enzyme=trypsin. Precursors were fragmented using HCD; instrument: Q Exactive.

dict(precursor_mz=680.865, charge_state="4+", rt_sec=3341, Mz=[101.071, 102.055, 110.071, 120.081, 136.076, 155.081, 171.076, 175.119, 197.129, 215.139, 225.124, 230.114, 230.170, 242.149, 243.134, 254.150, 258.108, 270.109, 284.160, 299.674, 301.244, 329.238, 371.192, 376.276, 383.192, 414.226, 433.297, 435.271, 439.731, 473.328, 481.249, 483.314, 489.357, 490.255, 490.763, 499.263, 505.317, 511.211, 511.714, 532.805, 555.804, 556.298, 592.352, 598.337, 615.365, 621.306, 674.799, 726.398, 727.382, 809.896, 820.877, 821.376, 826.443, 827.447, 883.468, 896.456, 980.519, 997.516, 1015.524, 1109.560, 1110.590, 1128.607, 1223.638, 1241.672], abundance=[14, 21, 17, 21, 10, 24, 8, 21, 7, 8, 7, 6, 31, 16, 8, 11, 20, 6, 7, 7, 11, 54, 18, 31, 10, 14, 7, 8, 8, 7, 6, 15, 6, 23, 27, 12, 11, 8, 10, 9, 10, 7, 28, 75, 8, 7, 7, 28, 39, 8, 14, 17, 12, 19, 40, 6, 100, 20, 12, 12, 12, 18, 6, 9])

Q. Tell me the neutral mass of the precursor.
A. Multiplying (m/z − 1.00728) by 4 gives a neutral mass of 2719.431 Da.

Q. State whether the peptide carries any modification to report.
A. Yes (a TMT 6/10/11-plex tag on the N-terminus).

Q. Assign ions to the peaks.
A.
y1 +R 175.12
y3 +FI 435.27
y4++ +Y 299.67
y5 +E 727.38
y6 +V 826.44
y7 +G 883.47
y8 +P 980.52
y8++ 490.76
y9 +E 1109.56
b1 +[TMT6plex]-V 329.24
b3 +PG 483.31
b4 +D 598.34
b5 +Q 726.40
b6 +T 827.45
b8 +ST 1015.52
b9 +I 1128.61
b7-H2O 896.46
b8-H2O 997.52
b9-H2O 1110.59
a1 301.24
PG internal 155.08
TI-H2O internal 197.13
TI internal 215.14
EL-H2O internal 225.12
QT internal 230.11
IQ internal 242.15
EL internal 243.13
PGV internal 254.15
QE internal 258.11
PGD internal 270.11
IQE internal 371.19
EPGV internal 383.19
imm Q 101.07
imm E 102.06
imm F 120.08
imm Y 136.08
tag ion 230.17

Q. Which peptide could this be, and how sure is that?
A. [TMT6plex]-VPGDQTSTIIQELEPGVEYFIR
ID confidence: confident, 99%

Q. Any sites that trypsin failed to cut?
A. None present.

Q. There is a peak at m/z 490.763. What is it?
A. The peak at m/z 490.763 belongs to y8++, i.e. the last 8 residues (PGVEYFIR), charge 2+.